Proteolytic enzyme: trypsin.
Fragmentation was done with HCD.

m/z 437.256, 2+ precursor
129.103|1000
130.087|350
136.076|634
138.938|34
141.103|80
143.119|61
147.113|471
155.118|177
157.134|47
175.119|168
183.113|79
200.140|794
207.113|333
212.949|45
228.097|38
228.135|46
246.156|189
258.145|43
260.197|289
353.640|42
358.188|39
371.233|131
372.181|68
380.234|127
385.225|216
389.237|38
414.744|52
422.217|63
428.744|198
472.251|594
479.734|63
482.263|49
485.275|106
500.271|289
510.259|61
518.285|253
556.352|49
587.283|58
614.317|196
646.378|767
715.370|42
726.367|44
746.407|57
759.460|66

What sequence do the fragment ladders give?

The 2+ precursor at m/z 437.256 corresponds to a neutral mass of 872.497 Da.

The y ions, taken from the C-terminus, build up from water plus a proton (19.018):
y1 147.113: +128.095 = K
y2 260.197: +113.084 = L/I
y3 389.237: +129.040 = E
y4 518.285: +129.048 = E
y5 646.378: +128.093 = K
y6 759.460: +113.082 = L/I
From the final y ion to the whole peptide (MH+): 114.04 = N

b series read N-terminus first; origin at a proton (1.007):
b2 228.135: +227.128 = a gap consistent with A + R, or L/I + N, or Q + V
b4 485.275: +257.140 = a gap consistent with E + K, or R + T
b5 614.317: +129.042 = E
Step from the last b ion to MH+ less water: 241.18 = a gap consistent with K + L/I

The matching peptide is NIKEEIK; 872.497 Da is its calculated mass. Telling L from I takes more than these masses.

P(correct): 98%
Peak identities:
m/z 147.113: y1 +K
m/z 260.197: y2 +I
m/z 389.237: y3 +E
m/z 518.285: y4 +E
m/z 646.378: y5 +K
m/z 759.460: y6 +I
m/z 380.234: y6^2
m/z 228.135: b2 +NI
m/z 485.275: b4 +KE
m/z 614.317: b5 +E
m/z 129.103: y1-H2O
m/z 130.087: y1-NH3
m/z 371.233: y3-H2O
m/z 500.271: y4-H2O
m/z 200.140: a2
m/z 428.744: prec-NH3^2
m/z 258.145: int(KE)